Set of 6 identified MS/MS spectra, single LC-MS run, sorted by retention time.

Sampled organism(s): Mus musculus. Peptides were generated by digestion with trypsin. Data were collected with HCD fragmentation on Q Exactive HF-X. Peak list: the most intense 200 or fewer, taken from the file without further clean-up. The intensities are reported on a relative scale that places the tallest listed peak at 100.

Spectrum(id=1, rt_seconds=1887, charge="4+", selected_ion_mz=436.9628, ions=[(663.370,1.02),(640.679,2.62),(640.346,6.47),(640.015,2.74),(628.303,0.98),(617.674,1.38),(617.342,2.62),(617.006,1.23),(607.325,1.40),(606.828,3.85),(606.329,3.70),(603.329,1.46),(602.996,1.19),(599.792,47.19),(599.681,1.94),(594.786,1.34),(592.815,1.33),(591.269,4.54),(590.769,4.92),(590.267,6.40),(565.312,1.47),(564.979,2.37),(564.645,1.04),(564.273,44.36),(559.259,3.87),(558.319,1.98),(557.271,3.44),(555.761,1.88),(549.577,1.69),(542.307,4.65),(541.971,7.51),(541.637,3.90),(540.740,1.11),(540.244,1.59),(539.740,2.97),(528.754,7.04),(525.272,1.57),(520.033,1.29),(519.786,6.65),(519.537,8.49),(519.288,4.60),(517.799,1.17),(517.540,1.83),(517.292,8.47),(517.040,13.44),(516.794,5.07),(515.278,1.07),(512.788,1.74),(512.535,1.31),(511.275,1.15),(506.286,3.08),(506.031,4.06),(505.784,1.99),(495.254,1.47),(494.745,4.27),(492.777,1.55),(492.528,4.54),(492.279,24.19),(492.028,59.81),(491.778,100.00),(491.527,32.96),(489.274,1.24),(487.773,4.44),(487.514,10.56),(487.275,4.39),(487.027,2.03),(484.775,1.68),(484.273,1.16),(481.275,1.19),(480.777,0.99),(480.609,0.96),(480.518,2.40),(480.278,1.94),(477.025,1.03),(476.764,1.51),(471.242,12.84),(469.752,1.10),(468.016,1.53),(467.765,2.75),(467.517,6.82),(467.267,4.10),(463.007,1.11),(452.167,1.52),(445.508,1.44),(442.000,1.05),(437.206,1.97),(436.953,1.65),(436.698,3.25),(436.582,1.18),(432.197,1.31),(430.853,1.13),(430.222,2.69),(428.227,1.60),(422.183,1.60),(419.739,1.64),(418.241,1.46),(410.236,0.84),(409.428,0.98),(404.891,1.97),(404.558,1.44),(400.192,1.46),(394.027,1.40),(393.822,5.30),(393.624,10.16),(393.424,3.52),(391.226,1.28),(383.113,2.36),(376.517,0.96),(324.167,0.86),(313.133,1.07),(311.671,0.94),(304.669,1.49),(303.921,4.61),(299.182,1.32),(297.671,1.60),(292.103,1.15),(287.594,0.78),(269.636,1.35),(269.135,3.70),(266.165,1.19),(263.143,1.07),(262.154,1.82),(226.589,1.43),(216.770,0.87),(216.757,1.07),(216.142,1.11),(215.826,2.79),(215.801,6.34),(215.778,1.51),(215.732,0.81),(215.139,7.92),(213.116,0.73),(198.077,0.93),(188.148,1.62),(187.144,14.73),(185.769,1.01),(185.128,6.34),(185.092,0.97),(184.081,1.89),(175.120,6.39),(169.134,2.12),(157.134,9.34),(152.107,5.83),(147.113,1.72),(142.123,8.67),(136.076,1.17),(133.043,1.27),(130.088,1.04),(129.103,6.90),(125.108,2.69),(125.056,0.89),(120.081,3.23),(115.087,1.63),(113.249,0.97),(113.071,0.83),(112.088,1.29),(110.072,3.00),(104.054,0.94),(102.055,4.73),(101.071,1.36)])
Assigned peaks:
ion	m/z
Imm-Q	101.071
Imm-E	102.055
Imm-R-NH3	112.088
y1	175.120
b3	299.182
b4	428.227
y7²⁺	430.222
y8²⁺	494.745
b5	557.271
y9²⁺	559.259
y10²⁺	594.786
b6	628.303
Sequences that fit:
1. RAAEEAEEAREQAER, fairly high, 90%
Modified residues: none; Formula: C68H113N25O29; Intensity explained: 4%; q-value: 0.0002

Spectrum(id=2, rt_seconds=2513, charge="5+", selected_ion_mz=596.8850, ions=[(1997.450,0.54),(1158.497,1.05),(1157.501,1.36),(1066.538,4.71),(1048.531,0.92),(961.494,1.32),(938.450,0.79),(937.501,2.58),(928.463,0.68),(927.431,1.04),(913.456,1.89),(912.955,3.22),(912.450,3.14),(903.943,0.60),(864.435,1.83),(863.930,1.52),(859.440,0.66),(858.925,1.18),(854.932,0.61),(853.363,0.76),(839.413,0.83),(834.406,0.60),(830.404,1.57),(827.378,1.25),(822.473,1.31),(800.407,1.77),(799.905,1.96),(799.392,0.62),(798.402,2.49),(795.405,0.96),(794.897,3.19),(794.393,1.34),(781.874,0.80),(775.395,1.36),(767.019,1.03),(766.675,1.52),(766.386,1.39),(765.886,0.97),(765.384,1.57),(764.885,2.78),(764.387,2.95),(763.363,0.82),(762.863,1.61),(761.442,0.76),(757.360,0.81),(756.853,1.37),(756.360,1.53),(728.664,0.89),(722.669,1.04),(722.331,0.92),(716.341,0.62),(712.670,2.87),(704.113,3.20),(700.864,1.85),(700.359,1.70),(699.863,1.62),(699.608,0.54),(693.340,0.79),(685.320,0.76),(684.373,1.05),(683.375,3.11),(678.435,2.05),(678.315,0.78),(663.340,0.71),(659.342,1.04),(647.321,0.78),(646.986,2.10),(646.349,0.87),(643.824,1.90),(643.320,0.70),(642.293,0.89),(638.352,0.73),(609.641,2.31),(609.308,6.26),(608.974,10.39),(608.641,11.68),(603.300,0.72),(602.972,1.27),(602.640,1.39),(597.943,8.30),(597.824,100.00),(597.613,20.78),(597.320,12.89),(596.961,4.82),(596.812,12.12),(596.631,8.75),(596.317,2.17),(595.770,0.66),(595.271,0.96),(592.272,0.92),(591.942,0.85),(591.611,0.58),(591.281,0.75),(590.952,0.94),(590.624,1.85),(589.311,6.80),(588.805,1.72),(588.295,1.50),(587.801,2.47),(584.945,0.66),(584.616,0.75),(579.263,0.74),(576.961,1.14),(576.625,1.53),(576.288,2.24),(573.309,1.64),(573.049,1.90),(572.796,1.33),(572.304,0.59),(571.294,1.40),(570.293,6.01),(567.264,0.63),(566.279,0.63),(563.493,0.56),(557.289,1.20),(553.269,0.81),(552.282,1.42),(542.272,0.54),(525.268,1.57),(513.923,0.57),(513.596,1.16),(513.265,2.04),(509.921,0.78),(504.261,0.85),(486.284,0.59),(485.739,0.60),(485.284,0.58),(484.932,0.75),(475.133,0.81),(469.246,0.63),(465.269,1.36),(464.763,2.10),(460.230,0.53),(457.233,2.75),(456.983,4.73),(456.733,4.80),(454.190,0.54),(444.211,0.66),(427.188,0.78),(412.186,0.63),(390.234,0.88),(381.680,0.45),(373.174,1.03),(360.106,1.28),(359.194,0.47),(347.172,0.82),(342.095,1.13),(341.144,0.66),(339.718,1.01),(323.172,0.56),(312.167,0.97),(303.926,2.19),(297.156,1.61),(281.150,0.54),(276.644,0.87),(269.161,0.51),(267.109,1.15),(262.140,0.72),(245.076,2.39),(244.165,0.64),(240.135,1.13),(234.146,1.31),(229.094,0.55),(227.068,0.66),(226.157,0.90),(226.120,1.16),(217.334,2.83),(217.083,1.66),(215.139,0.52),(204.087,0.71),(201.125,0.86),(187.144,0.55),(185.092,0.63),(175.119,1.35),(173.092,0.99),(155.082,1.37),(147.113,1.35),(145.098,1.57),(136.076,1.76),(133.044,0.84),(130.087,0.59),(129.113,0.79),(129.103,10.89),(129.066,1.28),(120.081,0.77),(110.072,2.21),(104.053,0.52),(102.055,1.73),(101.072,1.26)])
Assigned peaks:
ion	m/z
Imm-Q	101.072
Imm-E	102.055
Imm-M	104.053
Imm-H	110.072
y1-H2O	129.103
y1-NH3	130.087
y1	147.113
b4-H2O²⁺	226.120
b2	226.157
internal AAP	240.135
y2	262.140
b5-H2O²⁺	276.644
internal PGAA	297.156
b3-H2O	323.172
internal DED-H2O	342.095
internal DED	360.106
y3	390.234
y7²⁺	444.211
b4	469.246
internal DEDD	475.133
y14³⁺	509.921
b5-H2O	552.282
b5-NH3	553.269
y16³⁺	557.289
b5	570.293
b5 isotope	571.294
y17³⁺	576.288
y17³⁺ isotope	576.625
y17³⁺ 2nd isotope	576.961
b10²⁺	579.263
y11²⁺	595.271
y11²⁺ isotope	595.770
y18³⁺	608.641
y18³⁺ isotope	608.974
y18³⁺ 2nd isotope	609.308
y18³⁺ 3rd isotope	609.641
y19³⁺	646.986
y19³⁺ isotope	647.321
b6	683.375
b6 isotope	684.373
y20³⁺	685.320
y14²⁺	764.387
y14²⁺ isotope	764.885
y14²⁺ 2nd isotope	765.384
y14²⁺ 3rd isotope	765.886
y22³⁺	766.675
b7	798.402
y15²⁺	799.905
y15²⁺ isotope	800.407
y17-H2O²⁺	854.932
y17²⁺	863.930
y17²⁺ isotope	864.435
y18-NH3²⁺	903.943
y18²⁺	912.450
y18²⁺ isotope	912.955
y18²⁺ 2nd isotope	913.456
b8	927.431
b10	1157.501
b10 isotope	1158.497
Sequences that fit:
1. KPDQTLDEDDPGAAPLKGSGTHMNDKDK, high, 99%
Modified residues: none; Formula: C123H198N36O48S; Intensity explained: 27%; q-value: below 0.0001
Likely interfering peptide: KEDALLYQSK/2 at m/z 597.83, with y2 234.146, b3 373.174, y4 525.268, y5 638.352, y7 822.473, y8 937.501, b9 1048.531, y9 1066.538

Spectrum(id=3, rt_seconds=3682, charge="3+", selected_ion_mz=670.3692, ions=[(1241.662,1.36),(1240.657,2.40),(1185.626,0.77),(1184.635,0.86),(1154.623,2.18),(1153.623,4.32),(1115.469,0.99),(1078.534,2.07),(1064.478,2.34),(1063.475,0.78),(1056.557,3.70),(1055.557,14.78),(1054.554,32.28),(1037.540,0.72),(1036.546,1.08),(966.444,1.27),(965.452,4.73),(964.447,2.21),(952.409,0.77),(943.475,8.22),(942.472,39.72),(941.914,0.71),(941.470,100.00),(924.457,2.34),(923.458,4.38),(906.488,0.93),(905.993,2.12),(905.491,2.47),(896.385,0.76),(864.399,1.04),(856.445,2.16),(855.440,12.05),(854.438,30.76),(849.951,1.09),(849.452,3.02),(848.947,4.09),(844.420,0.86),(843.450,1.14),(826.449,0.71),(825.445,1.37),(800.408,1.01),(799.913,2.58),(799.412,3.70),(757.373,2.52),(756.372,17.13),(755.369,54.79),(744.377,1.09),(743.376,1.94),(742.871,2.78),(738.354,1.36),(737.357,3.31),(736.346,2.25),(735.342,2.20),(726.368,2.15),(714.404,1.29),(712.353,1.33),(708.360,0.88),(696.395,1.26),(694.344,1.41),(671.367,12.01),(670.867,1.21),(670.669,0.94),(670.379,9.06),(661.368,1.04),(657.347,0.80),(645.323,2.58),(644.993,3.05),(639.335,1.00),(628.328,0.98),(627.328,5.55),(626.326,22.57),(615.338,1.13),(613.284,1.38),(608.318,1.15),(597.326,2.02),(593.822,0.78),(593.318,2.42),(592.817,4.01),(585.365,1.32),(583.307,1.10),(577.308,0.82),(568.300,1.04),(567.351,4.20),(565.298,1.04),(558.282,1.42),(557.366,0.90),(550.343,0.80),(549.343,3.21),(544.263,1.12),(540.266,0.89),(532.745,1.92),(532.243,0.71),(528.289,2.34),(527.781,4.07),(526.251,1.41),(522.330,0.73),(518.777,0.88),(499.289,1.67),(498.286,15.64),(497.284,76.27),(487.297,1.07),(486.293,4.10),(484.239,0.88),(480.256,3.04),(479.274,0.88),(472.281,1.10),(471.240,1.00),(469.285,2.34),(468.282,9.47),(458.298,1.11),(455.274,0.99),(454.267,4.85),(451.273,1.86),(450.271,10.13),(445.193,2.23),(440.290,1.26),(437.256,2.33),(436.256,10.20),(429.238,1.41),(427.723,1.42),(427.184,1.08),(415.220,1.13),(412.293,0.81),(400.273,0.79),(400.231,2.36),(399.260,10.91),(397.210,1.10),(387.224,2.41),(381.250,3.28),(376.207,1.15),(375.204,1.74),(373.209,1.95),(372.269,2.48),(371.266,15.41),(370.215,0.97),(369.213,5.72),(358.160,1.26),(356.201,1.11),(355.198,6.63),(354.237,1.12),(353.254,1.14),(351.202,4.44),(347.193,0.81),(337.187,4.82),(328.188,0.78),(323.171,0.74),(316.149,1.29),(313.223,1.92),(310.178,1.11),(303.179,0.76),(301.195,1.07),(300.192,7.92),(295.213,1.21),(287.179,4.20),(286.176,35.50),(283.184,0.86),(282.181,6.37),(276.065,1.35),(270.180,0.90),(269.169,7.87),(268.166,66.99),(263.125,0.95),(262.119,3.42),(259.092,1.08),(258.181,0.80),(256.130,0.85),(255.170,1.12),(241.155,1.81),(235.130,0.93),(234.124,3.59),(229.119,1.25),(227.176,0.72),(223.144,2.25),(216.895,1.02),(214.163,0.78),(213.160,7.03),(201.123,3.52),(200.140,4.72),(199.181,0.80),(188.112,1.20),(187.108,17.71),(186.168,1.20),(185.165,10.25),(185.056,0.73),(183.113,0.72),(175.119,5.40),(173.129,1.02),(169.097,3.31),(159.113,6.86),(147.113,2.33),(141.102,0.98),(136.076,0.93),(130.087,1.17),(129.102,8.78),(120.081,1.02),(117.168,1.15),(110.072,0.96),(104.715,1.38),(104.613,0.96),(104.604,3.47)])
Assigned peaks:
ion	m/z
y1-H2O	129.102
y1-NH3	130.087
y1	147.113
b2-NH3	183.113
b2	200.140
b3-H2O	295.213
b3	313.223
y3	347.193
b4	412.293
y4-NH3	429.238
y11²⁺	592.817
y11²⁺ isotope	593.318
y11²⁺ 2nd isotope	593.822
y14²⁺	742.871
y14²⁺ isotope	743.376
y15²⁺	799.412
y15²⁺ isotope	799.913
y15²⁺ 2nd isotope	800.408
y16²⁺	848.947
y16²⁺ isotope	849.452
y16²⁺ 2nd isotope	849.951
y17²⁺	905.491
y17²⁺ isotope	905.993
y17²⁺ 2nd isotope	906.488
y11	1184.635
Sequences that fit:
1. AKIVLANDPDADRLAVAEK, fairly high, 90%
Modified residues: none; Formula: C87H149N25O29; Intensity explained: 6%; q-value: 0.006
Likely interfering peptide: VSVISVEEPPQR/2 at m/z 670.36, with y1 175.119, b2 187.108, b3 286.176, y2 303.179, b4 399.260, y3 400.231, b5 486.293, y4 497.284, b6 585.365, y5 626.326, b7 714.404, y6 755.369, b8 843.450, y7 854.438, y8 941.470, y9 1054.554, y10 1153.623, y11 1240.657

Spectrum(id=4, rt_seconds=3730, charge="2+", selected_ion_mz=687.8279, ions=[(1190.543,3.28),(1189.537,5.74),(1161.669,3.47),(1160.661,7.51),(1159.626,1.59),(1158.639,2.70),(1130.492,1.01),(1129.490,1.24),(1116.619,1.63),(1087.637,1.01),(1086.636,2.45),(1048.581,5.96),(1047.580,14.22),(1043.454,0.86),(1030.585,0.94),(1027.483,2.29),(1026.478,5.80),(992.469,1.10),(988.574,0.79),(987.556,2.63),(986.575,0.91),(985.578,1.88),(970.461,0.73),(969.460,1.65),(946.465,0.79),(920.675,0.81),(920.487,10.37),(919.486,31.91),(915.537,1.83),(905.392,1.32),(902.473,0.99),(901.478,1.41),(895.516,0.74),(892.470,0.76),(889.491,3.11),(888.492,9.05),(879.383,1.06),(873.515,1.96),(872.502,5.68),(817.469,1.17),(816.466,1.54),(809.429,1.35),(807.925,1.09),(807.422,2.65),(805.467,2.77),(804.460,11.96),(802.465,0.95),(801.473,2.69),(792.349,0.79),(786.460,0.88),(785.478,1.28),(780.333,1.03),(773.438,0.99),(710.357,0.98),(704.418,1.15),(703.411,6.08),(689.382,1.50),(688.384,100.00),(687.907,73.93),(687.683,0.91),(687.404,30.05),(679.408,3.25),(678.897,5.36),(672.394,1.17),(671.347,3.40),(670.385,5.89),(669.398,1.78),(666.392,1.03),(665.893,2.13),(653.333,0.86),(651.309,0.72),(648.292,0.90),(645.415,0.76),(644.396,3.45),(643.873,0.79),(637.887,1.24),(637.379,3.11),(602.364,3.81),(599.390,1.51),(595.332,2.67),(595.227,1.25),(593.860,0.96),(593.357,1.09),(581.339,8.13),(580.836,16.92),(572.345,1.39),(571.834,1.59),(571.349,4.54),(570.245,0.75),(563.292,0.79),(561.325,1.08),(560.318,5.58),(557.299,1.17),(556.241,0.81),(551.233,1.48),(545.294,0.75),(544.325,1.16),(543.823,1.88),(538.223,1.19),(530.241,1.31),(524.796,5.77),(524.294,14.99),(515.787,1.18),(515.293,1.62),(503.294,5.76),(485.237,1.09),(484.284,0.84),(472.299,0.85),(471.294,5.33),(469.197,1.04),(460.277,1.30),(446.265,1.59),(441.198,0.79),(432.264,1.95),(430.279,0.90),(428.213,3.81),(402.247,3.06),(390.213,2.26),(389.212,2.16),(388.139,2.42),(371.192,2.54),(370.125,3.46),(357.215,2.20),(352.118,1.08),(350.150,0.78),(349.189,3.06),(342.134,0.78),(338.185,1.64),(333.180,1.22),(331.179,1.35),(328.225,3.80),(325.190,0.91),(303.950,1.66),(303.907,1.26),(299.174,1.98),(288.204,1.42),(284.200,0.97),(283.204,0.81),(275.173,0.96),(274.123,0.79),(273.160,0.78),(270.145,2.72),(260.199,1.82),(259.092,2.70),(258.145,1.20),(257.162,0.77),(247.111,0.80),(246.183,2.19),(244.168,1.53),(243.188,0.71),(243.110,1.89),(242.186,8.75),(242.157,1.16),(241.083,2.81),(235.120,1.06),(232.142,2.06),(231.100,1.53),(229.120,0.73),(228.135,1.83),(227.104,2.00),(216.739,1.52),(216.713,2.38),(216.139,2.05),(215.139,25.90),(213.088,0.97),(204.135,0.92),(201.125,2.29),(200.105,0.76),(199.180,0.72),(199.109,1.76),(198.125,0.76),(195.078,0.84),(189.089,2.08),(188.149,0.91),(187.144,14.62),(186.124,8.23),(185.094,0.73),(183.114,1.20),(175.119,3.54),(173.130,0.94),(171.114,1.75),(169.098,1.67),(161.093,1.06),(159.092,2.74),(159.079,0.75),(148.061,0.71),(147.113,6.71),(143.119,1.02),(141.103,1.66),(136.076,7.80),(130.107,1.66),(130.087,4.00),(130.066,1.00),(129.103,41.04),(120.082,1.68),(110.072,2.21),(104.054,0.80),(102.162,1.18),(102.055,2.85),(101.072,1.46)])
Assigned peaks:
ion	m/z
y1-H2O	129.103
y1-NH3	130.087
y1-H2O isotope	130.107
Imm-Y	136.076
y1	147.113
Imm-W	159.092
b2-NH3	169.098
b2	186.124
y2	246.183
b3-H2O	331.179
b3	349.189
y3	432.264
y7²⁺	485.237
b9-H2O²⁺	556.241
y4	595.332
b6-NH3	648.292
y5	710.357
b7	780.333
y6	809.429
y7	969.460
y7 isotope	970.461
y8	1026.478
y8 isotope	1027.483
b9	1129.490
b9 isotope	1130.492
y9	1189.537
y9 isotope	1190.543
Sequences that fit:
1. GKYGC[Carbamidomethyl]VDYWVK, fairly high, 90%
Modified residues: carbamidomethylation on C5; Formula: C64H91N15O17S; Intensity explained: 15%; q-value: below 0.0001
Likely interfering peptide: TLLKDTTVTGLGR/2 at m/z 687.90, with y1 175.119, b2 215.139, y2 232.142, b3 328.225, y4 402.247, y5 503.294, b5 571.349, y6 602.364, b6 672.394, y7 703.411, y8 804.460, y9 919.486, b10 1030.585, y10 1047.580

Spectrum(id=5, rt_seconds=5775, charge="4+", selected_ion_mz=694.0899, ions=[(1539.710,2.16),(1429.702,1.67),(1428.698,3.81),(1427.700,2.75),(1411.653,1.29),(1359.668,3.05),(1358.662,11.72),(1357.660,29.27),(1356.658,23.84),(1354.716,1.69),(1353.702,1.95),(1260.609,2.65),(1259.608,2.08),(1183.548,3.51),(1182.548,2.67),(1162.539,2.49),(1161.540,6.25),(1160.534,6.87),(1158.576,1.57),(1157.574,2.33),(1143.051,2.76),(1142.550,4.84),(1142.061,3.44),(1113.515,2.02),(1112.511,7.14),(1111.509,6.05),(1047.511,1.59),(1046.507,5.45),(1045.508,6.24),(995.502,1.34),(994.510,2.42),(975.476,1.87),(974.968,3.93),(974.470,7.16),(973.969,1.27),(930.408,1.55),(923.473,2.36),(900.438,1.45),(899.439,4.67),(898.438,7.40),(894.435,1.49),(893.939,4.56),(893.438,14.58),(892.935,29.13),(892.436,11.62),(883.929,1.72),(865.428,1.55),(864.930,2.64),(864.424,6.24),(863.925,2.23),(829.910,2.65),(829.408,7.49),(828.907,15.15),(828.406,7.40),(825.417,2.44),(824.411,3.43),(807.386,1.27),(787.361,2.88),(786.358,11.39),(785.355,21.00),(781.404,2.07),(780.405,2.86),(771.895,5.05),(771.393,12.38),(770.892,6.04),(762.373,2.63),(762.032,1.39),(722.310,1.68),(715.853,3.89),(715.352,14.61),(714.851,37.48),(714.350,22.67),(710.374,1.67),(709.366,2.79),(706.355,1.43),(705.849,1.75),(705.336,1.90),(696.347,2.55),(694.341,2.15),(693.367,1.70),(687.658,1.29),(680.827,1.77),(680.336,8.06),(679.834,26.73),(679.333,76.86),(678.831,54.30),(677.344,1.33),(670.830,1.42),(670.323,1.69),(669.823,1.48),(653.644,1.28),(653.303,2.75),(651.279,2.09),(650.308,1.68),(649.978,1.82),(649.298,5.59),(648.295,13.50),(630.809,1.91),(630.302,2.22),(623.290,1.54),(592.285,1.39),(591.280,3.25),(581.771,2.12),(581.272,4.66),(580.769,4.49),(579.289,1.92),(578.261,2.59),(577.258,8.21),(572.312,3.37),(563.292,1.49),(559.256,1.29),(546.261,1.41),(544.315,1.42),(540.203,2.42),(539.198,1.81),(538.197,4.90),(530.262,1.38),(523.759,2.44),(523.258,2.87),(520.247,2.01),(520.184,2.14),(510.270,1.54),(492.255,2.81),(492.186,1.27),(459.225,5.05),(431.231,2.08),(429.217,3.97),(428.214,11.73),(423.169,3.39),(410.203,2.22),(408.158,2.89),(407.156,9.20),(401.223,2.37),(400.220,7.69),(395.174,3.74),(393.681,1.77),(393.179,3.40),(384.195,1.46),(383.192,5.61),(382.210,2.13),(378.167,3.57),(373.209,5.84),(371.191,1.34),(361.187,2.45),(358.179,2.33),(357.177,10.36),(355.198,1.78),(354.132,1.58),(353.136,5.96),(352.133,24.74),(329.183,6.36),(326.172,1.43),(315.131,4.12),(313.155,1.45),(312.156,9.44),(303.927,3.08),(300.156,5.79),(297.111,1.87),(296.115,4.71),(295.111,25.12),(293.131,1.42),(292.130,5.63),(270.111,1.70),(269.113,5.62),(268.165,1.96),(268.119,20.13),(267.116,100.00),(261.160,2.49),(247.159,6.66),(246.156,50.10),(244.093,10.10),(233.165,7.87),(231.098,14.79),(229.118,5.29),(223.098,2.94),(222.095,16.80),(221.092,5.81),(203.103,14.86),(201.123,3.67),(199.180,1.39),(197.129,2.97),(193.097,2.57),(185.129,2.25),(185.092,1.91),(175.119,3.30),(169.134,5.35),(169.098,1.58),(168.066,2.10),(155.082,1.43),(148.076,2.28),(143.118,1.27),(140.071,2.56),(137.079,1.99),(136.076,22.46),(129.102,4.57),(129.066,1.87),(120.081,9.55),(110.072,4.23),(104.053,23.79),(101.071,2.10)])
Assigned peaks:
ion	m/z
Imm-Q	101.071
Imm-M	104.053
Imm-H	110.072
Imm-F	120.081
y1-H2O	129.102
Imm-Y	136.076
Imm-Y isotope	137.079
a2	203.103
b2	231.098
y3-H2O	355.198
y3	373.209
b3	378.167
y4-H2O	492.255
y4	510.270
y9²⁺	579.289
y5	696.347
y6-NH3	807.386
y6	824.411
y6 isotope	825.417
y7	923.473
y8	994.510
y9	1157.574
y9 isotope	1158.576
y11	1353.702
y11 isotope	1354.716
Sequences that fit:
1. TEFISSMEGFKYPVYAVQWHPEK, fairly high, 90%
Modified residues: none; Formula: C131H185N29O36S; Intensity explained: 11%; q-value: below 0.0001

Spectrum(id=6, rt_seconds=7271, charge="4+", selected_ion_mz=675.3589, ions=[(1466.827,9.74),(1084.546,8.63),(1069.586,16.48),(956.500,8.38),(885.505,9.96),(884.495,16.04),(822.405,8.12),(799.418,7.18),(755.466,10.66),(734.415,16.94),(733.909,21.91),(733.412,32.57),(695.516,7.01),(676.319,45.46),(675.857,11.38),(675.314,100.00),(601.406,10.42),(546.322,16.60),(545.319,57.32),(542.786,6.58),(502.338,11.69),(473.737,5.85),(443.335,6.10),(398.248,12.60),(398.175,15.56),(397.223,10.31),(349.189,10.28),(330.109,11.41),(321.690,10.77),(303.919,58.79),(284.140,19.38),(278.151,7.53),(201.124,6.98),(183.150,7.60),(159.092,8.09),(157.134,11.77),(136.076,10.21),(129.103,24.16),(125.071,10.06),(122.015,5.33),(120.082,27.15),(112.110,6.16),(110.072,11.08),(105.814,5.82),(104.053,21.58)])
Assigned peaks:
ion	m/z
Imm-M	104.053
Imm-H	110.072
Imm-F	120.082
y1-H2O	129.103
Imm-W	159.092
internal PW	284.140
b5²⁺	321.690
internal PWI	397.223
b3	398.248
b9-H2O²⁺	542.786
b4	545.319
b4 isotope	546.322
y12²⁺	733.412
y12²⁺ isotope	733.909
y12²⁺ 2nd isotope	734.415
b6	755.466
b7	884.495
b7 isotope	885.505
y8	956.500
y9	1069.586
b9-H2O	1084.546
Sequences that fit:
1. RIQFPIEMSMPWILTDHILETK, fairly high, 90%
Modified residues: none; Formula: C124H196N30O33S2; Intensity explained: 48%; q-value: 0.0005